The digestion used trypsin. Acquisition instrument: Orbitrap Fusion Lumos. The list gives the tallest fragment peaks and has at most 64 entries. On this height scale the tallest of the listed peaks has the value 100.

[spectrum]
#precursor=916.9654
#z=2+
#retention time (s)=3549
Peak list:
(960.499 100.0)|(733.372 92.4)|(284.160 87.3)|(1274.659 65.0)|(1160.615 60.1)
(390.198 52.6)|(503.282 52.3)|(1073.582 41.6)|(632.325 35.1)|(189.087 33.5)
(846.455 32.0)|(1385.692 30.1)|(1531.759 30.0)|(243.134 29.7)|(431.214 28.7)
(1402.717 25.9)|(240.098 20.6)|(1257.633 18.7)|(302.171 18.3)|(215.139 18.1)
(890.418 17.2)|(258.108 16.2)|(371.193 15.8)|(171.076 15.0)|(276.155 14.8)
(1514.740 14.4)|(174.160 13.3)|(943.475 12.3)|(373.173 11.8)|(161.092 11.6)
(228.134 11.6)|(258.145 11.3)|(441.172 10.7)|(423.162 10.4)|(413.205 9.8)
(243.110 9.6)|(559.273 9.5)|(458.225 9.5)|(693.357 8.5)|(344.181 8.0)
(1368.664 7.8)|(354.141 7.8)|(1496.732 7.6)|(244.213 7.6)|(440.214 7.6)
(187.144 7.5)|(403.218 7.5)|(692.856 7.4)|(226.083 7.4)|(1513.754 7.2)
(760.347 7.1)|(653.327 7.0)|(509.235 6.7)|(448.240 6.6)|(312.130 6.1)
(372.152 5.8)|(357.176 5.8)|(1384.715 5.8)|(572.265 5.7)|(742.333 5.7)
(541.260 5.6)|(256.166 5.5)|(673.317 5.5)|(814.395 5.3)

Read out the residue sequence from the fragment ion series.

The precursor appears at m/z 916.9654 with charge 2+; its neutral mass is 1831.916 Da.

In the y series, reading runs from the C-terminus and begins at water plus a proton (19.018):
y2 276.155: +257.137 = a gap consistent with E + K, or R + T
y3 390.198: +114.043 = N
y4 503.282: +113.084 = L/I
y5 632.325: +129.043 = E
y6 733.372: +101.047 = T
y7 846.455: +113.083 = L/I
y8 960.499: +114.044 = N
y9 1073.582: +113.083 = L/I
y10 1160.615: +87.033 = S
y11 1274.659: +114.044 = N
y12 1402.717: +128.058 = Q
y13 1531.759: +129.042 = E
From the last y ion to the intact peptide (MH+): 301.16 = a stretch of undetermined residues

b series | from N-terminus | start H+ (1.007):
b2 189.087: +188.080 = a gap consistent with G + M, or S + T
b3 302.171: +113.084 = L/I
b4 431.214: +129.043 = E
b5 559.273: +128.059 = Q
b6 673.317: +114.044 = N
b7 760.347: +87.030 = S

These singly charged ions give only part of the sequence: <gap 188.080>LEQNSLNLTELN<gap 257.137>. L = Leu or Ile.

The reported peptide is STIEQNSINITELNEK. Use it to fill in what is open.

188.080 Da is ST, whose residues add up to 188.080.
257.137 Da is EK, whose residues add up to 257.138.
Total: 1831.916 Da calculated, 1831.916 Da from the precursor.

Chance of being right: 99%
Assigned peaks:
y8 960.499
y6 733.372
b3-H2O 284.160
y11 1274.659
y10 1160.615
y3 390.198
y4 503.282
y9 1073.582
y5 632.325
b2 189.087
y7 846.455
y12-NH3 1385.692
y13 1531.759
internal IE 243.134
b4 431.214
y12 1402.717
internal EQ-H2O 240.098
y11-NH3 1257.633
b3 302.171
internal TI 215.139
internal EQ 258.108
internal IEQ 371.193
b2-H2O 171.076
y2 276.155
y13-NH3 1514.740
y8-NH3 943.475
y3-NH3 373.173
a2 161.092
internal IN 228.134
y2-H2O 258.145
b4-H2O 413.205
internal QN 243.110
b5 559.273
internal NITE 458.225
y12-H2O++ isotope 693.357
internal TIE 344.181
internal EQN-H2O 354.141
internal TI-CO 187.144
a4 403.218
y12-H2O++ 692.856
y13-H2O 1513.754
b7 760.347
internal EQN 372.152
internal ELN 357.176
y12-H2O 1384.715
b7-H2O 742.333
b5-H2O 541.260
b6 673.317